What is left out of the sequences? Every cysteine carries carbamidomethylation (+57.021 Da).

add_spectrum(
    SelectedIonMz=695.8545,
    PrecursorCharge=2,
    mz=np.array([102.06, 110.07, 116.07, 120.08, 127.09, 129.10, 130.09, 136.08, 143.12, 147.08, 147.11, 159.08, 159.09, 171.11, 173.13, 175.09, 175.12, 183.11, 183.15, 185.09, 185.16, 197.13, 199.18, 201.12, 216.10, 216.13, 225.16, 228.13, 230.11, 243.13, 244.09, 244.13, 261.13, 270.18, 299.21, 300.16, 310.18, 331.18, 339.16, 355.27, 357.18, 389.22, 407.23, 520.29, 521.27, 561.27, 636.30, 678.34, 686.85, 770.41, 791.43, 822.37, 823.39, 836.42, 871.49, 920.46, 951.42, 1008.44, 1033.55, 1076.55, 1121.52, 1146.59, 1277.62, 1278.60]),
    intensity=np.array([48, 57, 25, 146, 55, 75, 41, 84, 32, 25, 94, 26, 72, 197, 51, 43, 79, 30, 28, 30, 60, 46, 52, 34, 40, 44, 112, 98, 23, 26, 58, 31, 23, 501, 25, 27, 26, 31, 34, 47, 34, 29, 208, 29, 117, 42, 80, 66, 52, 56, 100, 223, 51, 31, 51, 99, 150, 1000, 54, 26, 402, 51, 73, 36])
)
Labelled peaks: 147.11 [y1] | 310.18 [y2] | 407.23 [y3] | 521.27 [y4] | 636.30 [y5] | 822.37 [y6] | 951.42 [y7] | 1008.44 [y8] | 1121.52 [y9] | 561.27 [y9++] | 1277.62 [y11] | 171.11 [b2] | 270.18 [b3] | 129.10 [y1-H2O] | 130.09 [y1-NH3] | 389.22 [y3-H2O] | 143.12 [a2] | 686.85 [prec-H2O++] | 261.13 [PY internal] | 300.16 [LGE internal] | 102.06 [imm E] | 136.08 [imm Y] | 159.09 [imm W]
Peptide: LGVLGEWDNPYK, almost certain
Chemical formula: C65H95N15O19
Theoretical neutral mass: 1389.6929 Da
Mass error: +1.1 ppm
Matched intensity: 64%
Bonds covered: 11 of 11
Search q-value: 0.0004
Source protein: Isoleucine--tRNA ligase (ileS, Q9HVM4)
Location: 141-152
Taxon: Pseudomonas aeruginosa
Order not fixed by the main ion series: none

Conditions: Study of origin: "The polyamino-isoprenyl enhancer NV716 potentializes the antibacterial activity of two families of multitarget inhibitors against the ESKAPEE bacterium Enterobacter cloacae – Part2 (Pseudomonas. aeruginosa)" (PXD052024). Material from Pseudomonas aeruginosa BWHPSA046 was analysed. Conditions of this sample: strain: PAO1; material: total cell lysate; extract: streptavidin enrichment of desthiobiotin-clicked proteins. Cleavage enzyme: trypsin. The instrument was Q Exactive Plus. Charge deconvolution was applied to those fragments whose charge was readable.